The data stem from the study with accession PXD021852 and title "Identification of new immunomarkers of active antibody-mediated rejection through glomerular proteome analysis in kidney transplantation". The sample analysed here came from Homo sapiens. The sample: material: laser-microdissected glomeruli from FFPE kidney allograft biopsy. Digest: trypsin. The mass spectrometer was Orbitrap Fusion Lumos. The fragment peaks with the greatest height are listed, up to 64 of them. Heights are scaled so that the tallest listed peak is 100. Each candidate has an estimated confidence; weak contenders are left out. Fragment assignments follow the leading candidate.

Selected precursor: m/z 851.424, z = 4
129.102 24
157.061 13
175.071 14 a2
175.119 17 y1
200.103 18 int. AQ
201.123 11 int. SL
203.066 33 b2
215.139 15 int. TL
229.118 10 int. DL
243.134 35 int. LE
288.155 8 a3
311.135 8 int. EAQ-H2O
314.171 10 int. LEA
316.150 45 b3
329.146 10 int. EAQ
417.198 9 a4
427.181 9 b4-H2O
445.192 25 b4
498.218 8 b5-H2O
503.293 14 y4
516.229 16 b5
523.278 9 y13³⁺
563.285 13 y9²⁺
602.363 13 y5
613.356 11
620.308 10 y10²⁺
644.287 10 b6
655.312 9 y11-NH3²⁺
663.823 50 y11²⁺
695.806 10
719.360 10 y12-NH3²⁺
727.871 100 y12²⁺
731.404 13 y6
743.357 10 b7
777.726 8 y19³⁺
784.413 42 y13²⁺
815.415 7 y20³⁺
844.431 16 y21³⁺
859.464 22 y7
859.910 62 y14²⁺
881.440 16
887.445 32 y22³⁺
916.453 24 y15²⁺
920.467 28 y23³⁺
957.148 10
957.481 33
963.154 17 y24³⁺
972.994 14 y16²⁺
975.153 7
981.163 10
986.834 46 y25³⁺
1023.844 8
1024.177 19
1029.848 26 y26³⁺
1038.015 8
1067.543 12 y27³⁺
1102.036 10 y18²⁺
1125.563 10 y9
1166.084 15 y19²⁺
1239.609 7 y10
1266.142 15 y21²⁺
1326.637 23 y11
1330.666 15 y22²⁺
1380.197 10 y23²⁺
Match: SDLEAQVESLKEELLC[+47.9847]LKSNHEQEVNTLR (90%)
Modified residues: trioxidation on C16
Molecular formula: C141H236N40O55S
Calculated mass: 3401.6620 Da
Cleavages seen: 23 of 28
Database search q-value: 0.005
Measured neutral mass: 3401.667 Da
Residues the ladder does not order: S1-D2, H21-E22, N26-L28